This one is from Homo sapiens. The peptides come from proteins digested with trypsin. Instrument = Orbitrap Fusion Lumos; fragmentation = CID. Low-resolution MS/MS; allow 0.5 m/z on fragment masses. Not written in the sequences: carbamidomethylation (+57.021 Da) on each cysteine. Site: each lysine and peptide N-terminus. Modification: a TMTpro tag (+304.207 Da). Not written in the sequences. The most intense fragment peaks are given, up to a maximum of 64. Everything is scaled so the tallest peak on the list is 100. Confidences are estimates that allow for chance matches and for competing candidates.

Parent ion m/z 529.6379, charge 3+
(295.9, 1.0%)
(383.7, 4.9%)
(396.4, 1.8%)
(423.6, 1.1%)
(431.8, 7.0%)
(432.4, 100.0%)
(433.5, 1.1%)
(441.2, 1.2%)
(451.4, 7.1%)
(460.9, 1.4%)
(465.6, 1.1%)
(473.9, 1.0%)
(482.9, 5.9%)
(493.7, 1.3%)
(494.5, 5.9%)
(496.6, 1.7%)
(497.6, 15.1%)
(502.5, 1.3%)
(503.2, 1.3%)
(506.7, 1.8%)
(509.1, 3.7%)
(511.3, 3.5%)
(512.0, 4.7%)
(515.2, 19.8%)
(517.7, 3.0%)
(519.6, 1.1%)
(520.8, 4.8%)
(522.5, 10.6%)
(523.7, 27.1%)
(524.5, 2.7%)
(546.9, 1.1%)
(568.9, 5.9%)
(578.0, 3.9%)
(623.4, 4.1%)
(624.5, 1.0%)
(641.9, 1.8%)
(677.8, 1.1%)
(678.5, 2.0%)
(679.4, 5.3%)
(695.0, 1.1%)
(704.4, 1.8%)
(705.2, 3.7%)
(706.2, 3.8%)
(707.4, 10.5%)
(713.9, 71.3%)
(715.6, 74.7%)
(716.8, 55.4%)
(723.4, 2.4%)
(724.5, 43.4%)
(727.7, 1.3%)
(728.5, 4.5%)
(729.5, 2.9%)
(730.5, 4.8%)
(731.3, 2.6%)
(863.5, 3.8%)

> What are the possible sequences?
REGTDTTAK
How sure: near certain

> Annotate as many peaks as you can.
451.4  y1
522.5  y2
623.4  y3
724.5  y4
863.5  b5
432.4  b5^2
482.9  b6^2
568.9  b8^2
707.4  y4-17
730.5  b4-18
523.7  prec-18^3
624.5  y3 isotope
731.3  b4-18 isotope

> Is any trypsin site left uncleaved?
After R1; 1 in total.

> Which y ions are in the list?
y1, y2, y3 and y4.

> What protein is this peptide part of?
Dynactin subunit 1 (DCTN1, Q14203), residues 119 to 127.